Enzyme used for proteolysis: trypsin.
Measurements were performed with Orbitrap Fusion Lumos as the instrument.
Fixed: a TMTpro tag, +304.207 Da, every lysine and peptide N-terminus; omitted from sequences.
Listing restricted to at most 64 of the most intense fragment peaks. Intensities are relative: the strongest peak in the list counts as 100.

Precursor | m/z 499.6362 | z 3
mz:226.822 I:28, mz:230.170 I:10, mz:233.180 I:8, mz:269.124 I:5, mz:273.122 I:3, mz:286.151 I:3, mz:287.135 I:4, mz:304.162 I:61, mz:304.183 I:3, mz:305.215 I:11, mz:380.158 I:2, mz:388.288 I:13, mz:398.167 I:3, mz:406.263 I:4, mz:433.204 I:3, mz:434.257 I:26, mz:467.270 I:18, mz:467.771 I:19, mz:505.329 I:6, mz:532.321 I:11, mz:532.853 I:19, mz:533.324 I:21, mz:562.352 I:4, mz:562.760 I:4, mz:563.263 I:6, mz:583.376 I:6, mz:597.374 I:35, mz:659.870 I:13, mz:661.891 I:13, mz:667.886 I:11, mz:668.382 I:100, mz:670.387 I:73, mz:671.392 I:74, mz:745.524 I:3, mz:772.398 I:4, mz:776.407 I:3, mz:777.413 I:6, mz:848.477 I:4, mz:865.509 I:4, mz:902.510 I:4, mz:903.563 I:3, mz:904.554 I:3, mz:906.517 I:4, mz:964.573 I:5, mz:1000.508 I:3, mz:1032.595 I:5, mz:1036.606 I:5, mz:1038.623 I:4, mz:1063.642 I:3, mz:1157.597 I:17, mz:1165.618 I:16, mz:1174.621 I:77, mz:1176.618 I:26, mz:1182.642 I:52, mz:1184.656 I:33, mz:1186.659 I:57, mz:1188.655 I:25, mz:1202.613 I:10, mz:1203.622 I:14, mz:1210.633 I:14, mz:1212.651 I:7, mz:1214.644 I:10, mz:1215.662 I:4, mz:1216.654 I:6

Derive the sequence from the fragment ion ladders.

With m/z 499.6362 and charge 3+, the precursor has a neutral mass of 1495.887 Da.

y series, read from the C-terminus, starting from water plus a proton (19.018):
y2 304.162: +285.144 = a gap that could be E + R, or V + W
y3 433.204: +129.042 = E
y4 865.509: +432.305 = K(+304.21)
y5 964.573: +99.064 = V
y6 1063.642: +99.069 = V
Interval from the last y ion to the full peptide (MH+): 433.25 = E with the terminal +304.21

b series (read from the N-terminus; start 1.007, a proton):
b1 434.257: +433.250 = E with the terminal +304.21
b2 533.324: +99.067 = V

Sequence with mass gaps: EVVKE<gap 285.144>.

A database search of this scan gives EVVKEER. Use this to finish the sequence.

285.144 Da is ER, whose residues add up to 285.144.
Total: 1495.886 Da calculated, 1495.887 Da from the precursor.

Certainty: confident, 99%
Fragment annotation: y2-18 at 286.15 | y2-17 at 287.14 | y2 at 304.16 | whole tag at 305.22 | a1 at 406.26 | y3 at 433.20 | b1 at 434.26 | a2 at 505.33 | y6^2+ at 532.32 | b4^2+ at 532.85 | b2 at 533.32 | b5^2+ at 597.37 | b6^2+ at 661.89 | y4-17 at 848.48 | y4 at 865.51 | y5 at 964.57 | y6 at 1063.64